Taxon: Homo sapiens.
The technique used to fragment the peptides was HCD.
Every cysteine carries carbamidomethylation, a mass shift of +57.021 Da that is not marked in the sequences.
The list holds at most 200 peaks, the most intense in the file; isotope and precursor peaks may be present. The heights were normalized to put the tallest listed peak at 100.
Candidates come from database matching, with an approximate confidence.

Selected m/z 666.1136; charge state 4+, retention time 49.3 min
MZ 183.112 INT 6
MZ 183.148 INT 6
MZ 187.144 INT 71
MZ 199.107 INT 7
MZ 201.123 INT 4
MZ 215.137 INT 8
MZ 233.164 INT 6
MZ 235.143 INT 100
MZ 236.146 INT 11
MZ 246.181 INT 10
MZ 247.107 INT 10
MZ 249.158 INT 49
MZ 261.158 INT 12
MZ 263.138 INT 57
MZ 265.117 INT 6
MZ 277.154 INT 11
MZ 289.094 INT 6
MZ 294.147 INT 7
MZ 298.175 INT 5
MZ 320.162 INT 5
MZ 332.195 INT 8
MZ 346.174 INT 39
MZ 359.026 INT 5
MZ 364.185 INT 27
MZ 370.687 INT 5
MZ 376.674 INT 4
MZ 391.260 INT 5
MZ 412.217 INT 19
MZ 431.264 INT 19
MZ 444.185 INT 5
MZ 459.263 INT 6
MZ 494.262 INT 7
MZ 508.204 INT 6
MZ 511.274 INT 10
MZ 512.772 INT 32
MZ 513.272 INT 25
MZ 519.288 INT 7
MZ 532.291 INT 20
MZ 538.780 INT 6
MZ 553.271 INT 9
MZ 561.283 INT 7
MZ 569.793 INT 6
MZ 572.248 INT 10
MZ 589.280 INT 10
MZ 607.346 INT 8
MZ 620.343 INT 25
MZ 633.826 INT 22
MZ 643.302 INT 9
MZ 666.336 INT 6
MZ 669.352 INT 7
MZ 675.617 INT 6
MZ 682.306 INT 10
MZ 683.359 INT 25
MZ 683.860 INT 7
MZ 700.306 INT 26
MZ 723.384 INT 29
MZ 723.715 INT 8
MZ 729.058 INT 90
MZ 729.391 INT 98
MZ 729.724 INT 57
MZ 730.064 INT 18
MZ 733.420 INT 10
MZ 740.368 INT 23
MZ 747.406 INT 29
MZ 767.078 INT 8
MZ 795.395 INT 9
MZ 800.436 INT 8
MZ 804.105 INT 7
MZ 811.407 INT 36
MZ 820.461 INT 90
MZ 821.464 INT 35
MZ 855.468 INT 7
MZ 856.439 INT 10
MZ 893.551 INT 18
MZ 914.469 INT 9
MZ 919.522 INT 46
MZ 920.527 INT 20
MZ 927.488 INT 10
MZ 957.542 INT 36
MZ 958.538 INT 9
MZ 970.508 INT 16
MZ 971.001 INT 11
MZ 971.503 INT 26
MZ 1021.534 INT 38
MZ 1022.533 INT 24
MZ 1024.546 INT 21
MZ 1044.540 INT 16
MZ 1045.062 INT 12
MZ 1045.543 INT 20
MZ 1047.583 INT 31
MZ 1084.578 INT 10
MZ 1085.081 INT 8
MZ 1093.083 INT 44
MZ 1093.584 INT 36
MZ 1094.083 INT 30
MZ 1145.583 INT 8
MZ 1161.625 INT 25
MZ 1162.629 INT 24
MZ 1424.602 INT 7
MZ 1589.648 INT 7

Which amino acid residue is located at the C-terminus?
It is lysine (K).

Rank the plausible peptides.
VYTLPPSRDELTKNQVSLTCLVK
Confidence: 99%

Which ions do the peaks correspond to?
* 246.181 = y2 +VK
* 519.288 = y4 +CL
* 620.343 = y5 +T
* 733.420 = y6 +L
* 820.461 = y7 +S
* 919.522 = y8 +V
* 1047.583 = y9 +Q
* 1161.625 = y10 +N
* 1093.083 = y19^2
* 729.058 = y19^3
* 800.436 = y21^3 +TL
* 263.138 = b2 +VY
* 364.185 = b3 +T
* 1021.534 = b18^2
* 1084.578 = y19-NH3^2
* 346.174 = b3-H2O
* 459.263 = b4-H2O
* 235.143 = a2
* 183.112 = internal SL-H2O
* 187.144 = internal TL-CO
* 201.123 = internal SL
* 215.137 = internal TL
* 247.107 = internal YT-H2O
* 265.117 = internal YT
* 553.271 = internal PPSRD
* 236.146 = a2 iso1
* 729.391 = y19^3 iso1
* 729.724 = y19^3 iso2
* 730.064 = y19^3 iso3
* 821.464 = y7 iso1
* 920.527 = y8 iso1
* 1085.081 = y19-NH3^2 iso1
* 1093.584 = y19^2 iso1
* 1094.083 = y19^2 iso2
* 1162.629 = y10 iso1

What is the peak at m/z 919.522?
Peak m/z 919.522 -> y8: the last 8 residues (VSLTCLVK), charge 1+.

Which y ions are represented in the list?
y2, y4, y5, y6, y7, y8, y9, y10, y19 and y21.